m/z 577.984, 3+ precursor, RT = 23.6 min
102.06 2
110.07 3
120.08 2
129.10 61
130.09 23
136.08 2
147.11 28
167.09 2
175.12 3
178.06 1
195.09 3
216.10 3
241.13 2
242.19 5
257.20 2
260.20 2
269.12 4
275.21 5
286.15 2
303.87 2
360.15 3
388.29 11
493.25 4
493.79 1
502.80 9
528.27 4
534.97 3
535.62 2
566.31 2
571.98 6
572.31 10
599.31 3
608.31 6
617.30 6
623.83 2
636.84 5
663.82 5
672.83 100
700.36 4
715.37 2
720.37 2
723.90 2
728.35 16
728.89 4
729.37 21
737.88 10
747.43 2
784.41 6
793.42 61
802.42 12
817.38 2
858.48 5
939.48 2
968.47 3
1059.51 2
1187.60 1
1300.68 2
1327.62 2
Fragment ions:
147.11  y1
275.21  y2
388.29  y3
747.43  y6
502.80  y8++
723.90  y12++
534.97  y13+++
286.15  b2
528.27  b4
599.31  b5
728.35  b6
493.25  b8++
672.83  b11++
729.37  b12++
793.42  b13++
129.10  y1-H2O
130.09  y1-NH3
257.20  y2-H2O
493.79  y8-H2O++
269.12  b2-NH3
968.47  b8-NH3
1327.62  b11-NH3
663.82  b11-H2O++
784.41  b13-H2O++
102.06  a1
700.36  a6
571.98  precursor-H2O+++
572.31  precursor-NH3+++
242.19  internal-LK
360.15  internal-PFD
120.08  F immonium
Best hit: ERLEAQ(deam)TRPFDLKK (99%)
Modified residues: deamidation on Q6; Elemental formula: C76H126N22O24; Theoretical neutral mass: 1730.9315 Da; Cleavages seen: 9 of 13; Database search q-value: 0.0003; Source protein: Myosin-7 (MYH7, P12883); Species: Homo sapiens; Observed mass: 1730.930 Da; Order taken from the database: L3-E4, T7-R8, P9-D11

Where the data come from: Material from Homo sapiens was analysed. The sample: material: right atrium biopsy; clinical group: mitral valve regurgitation; fraction: 12. The protease here was trypsin. How were the spectra acquired? On Q Exactive, using HCD.